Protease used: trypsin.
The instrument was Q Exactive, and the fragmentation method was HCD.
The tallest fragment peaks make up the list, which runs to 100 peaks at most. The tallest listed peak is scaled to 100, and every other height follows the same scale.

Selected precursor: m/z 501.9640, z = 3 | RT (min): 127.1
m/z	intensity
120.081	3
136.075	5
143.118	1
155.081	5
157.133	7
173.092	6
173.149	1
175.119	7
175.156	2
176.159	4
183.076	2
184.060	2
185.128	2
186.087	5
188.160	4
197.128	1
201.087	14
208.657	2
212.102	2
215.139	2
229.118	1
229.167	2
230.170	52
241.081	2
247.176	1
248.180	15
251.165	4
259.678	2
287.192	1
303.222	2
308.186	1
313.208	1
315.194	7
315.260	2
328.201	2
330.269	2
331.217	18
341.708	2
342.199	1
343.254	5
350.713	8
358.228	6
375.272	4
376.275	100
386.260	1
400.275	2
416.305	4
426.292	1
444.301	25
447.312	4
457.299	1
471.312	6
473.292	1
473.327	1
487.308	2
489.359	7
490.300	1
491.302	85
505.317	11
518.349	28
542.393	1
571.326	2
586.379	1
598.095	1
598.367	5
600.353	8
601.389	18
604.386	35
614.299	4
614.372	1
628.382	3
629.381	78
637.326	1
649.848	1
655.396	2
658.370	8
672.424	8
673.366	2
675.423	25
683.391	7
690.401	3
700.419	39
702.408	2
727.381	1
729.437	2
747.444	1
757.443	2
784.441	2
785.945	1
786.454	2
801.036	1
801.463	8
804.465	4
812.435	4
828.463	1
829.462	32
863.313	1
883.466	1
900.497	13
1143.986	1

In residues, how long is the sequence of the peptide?
Length: 10 residues.

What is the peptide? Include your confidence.
(tmt)-TLGQAEALDK(tmt) - high

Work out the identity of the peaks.
376.275	y1
491.302	y2
629.381	b4
230.170	cleaved tag
700.419	b5
604.386	y3
829.462	b6
444.301	b2
675.423	y4
601.389	a4
331.217	b1
201.087	internal-AE
900.497	b7
672.424	a5
801.463	a6
683.391	b5-NH3
157.133	internal-AL-CO
173.092	internal-AE-CO
186.087	internal-GQ
804.465	y5
416.305	a2
812.435	b6-NH3
303.222	a1
185.128	internal-AL
786.454	y5-H2O
183.076	internal-AE-H2O
426.292	b2-H2O
473.292	y2-H2O
586.379	y3-H2O
229.118	internal-LD
473.327	a3
883.466	b7-NH3